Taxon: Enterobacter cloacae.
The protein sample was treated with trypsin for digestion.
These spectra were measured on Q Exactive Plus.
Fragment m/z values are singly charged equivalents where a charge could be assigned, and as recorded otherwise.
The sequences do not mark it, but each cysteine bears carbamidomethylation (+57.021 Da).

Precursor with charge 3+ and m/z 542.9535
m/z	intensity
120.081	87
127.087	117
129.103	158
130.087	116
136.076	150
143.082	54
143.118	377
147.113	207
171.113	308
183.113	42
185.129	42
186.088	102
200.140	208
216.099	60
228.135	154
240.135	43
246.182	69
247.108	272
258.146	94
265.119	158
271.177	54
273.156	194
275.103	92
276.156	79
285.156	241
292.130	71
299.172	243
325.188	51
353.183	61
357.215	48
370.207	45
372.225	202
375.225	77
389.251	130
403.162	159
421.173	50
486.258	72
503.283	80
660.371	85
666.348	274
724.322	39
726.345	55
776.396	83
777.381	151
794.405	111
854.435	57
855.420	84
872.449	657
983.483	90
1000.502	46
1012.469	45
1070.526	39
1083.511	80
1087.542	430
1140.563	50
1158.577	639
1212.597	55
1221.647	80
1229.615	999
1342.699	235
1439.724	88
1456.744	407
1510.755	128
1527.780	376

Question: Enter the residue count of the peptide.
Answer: Its length is 15 residues.

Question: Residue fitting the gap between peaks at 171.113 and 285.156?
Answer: A difference of 114.043 is observed; it matches asparagine (N), residue mass 114.043.

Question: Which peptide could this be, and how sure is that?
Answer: VANLAASQPDREVEK
Match confidence: 99%
Not ruled out: none close

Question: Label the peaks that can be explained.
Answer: 129.10 = y(1)-H2O | 130.09 = y(1)-NH3 | 143.08 = int(AA) | 143.12 = a(2) | 147.11 = y(1) | 171.11 = b(2) | 185.13 = int(LA) | 186.09 = int(AN) | 200.14 = int(NL-CO) | 216.10 = int(SQ) | 228.14 = int(NL) | 258.15 = y(2)-H2O | 276.16 = y(2) | 285.16 = b(3) | 299.17 = int(ANL) | 357.22 = y(3)-H2O | 370.21 = int(ANLA) | 375.23 = y(3) | 486.26 = y(4)-H2O | 660.37 = y(5) | 726.35 = int(PDREVE) | 854.44 = y(7)-H2O | 855.42 = y(7)-NH3 | 872.45 = y(7) | 983.48 = y(8)-NH3 | 1000.50 = y(8) | 1087.54 = y(9) | 1140.56 = y(10)-H2O | 1158.58 = y(10) | 1212.60 = y(11)-NH3 | 1229.62 = y(11) | 1342.70 = y(12) | 1439.72 = y(13)-NH3 | 1456.74 = y(13) | 1510.76 = y(14)-NH3 | 1527.78 = y(14)

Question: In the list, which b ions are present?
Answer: b2 and b3.

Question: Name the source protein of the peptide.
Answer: Glycine--tRNA ligase beta subunit (glyS, A0AB37VI91), residues 58 to 72.

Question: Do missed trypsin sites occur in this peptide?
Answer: After R11; 1 in total.